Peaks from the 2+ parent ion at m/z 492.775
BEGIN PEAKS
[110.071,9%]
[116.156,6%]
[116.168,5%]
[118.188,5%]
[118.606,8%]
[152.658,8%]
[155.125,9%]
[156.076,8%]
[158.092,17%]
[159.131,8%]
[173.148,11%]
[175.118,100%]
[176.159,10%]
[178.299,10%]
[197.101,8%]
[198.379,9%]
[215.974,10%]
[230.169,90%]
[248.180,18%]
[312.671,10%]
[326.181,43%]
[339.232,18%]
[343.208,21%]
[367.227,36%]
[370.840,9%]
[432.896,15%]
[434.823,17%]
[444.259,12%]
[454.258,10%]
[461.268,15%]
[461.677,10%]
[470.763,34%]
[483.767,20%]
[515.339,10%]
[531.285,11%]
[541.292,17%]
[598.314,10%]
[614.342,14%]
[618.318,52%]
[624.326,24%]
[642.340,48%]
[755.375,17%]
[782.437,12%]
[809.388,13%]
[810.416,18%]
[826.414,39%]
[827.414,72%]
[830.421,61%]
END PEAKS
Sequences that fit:
#1 [TMT6plex]-HSSTPAR - firm
Elemental formula: C38[13C]4H70N13[15N]O13
Bond coverage: 5 of 6
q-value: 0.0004
Species: Mus musculus
Neutral mass: 983.535 Da
Annotated peaks: 110.071 = immonium H | 158.092 = y1-NH3 | 175.118 = y1 | 230.169 = tag ion | 312.671 = b4-H2O(2+) | 326.181 = y3-NH3 | 339.232 = a1 | 343.208 = y3 | 367.227 = b1 | 444.259 = y4 | 454.258 = b2 | 483.767 = precursor-H2O(2+) | 531.285 = y5 | 541.292 = b3 | 614.342 = a4 | 618.318 = y6 | 624.326 = b4-H2O | 642.340 = b4 | 782.437 = a6 | 810.416 = b6

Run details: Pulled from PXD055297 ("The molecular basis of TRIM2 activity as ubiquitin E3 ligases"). Species listed for the study: Homo sapiens and Mus musculus. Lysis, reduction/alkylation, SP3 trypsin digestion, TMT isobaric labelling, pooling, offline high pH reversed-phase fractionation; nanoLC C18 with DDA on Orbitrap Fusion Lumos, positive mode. Sample details: method: TMT isobaric labelling, high pH reversed-phase fractionation, nanoLC-MS/MS DDA; fraction: fraction 3. Proteolytic enzyme: trypsin. The experiment used HCD for fragmentation.